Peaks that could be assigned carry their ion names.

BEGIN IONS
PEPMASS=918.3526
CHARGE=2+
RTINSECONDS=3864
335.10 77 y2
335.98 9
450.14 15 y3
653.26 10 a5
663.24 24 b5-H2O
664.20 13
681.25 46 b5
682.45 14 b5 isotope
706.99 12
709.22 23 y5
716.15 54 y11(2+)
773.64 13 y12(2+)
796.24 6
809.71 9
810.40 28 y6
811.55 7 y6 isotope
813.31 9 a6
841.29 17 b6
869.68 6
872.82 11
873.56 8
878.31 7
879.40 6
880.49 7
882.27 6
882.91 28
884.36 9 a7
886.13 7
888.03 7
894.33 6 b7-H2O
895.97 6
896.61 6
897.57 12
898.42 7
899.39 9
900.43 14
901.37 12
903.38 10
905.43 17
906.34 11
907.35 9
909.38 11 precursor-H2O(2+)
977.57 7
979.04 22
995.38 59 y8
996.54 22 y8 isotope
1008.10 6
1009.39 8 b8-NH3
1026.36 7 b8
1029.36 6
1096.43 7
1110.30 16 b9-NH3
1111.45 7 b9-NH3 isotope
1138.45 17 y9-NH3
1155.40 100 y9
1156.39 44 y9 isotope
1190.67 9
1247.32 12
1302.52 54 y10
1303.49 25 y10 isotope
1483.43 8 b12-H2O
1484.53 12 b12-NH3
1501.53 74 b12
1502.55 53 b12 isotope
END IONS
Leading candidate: C(pyrocam)FDKFC(cam)ANTC(cam)VDC(cam)R
Posterior probability: 0.75
Next best: none
Measured neutral mass: 1834.691 Da

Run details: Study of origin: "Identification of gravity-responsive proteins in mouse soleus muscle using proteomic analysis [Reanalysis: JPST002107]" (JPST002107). Species of origin: Mus musculus. Proteomic study of mouse soleus muscle under altered gravity (spaceflight, hypergravity and hindlimb unloading) to find gravity-responsive proteins linked to muscle and bone loss. Muscles from male C57BL/6J mice were analysed against matched controls, and soluble and insoluble protein fractions appear to have been measured separately. Experimental condition: strain: C57BL/6J; material: soleus muscle; treatment: hypergravity. Digestion was done with trypsin. Analysis was carried out on LTQ Orbitrap Elite. MS2 resolution: low (0.5 m/z tolerance).